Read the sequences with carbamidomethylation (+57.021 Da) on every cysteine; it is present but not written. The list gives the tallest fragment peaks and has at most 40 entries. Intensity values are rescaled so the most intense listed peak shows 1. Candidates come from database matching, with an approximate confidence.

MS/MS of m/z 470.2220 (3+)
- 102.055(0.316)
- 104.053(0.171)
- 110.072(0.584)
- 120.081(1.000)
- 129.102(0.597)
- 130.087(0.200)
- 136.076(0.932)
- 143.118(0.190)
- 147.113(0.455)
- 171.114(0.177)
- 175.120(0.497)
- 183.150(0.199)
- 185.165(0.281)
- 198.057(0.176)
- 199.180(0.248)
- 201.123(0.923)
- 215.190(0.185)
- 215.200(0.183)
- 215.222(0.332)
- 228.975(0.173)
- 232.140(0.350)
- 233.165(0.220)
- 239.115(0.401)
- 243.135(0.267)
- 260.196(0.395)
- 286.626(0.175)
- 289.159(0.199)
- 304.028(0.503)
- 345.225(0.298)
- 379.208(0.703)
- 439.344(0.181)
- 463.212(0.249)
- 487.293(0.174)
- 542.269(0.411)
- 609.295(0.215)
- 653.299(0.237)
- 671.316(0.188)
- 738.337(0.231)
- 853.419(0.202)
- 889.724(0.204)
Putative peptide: DITHAAEEYFGR (0.99)
Formula: C62H89N17O21
Theoretical neutral mass: 1407.6419 Da
Error: +1.6 ppm
Intensity explained: 53%
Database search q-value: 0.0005
Protein match: Serine transporter (sdaC, A0AAI8QG49)
Residues the ladder does not order: D1-A6
Ions assigned:
175.120: y1
232.140: y2
379.208: y3
542.269: y4
671.316: y5
609.295: b6
738.337: b7
653.299: y5-H2O
463.212: y8-NH3 2+
201.123: a2
239.115: int TH
102.055: imm E
110.072: imm H
120.081: imm F
136.076: imm Y

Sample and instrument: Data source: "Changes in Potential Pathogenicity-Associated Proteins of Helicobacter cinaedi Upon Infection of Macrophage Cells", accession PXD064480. Sampled organism(s): Helicobacter cinaedi CCUG 18818 = ATCC BAA-847. Bacterial cells lysed in SDS/urea, reduced with DTT, alkylated with iodoacetamide, trypsin digested, StageTip desalted; nanoLC on 50 cm C18 column, Q Exactive HF-X DDA top-15 HCD; Mascot and X! Tandem search. Recorded for this sample: strain: ATCC BAA-847. The proteins underwent trypsin digestion.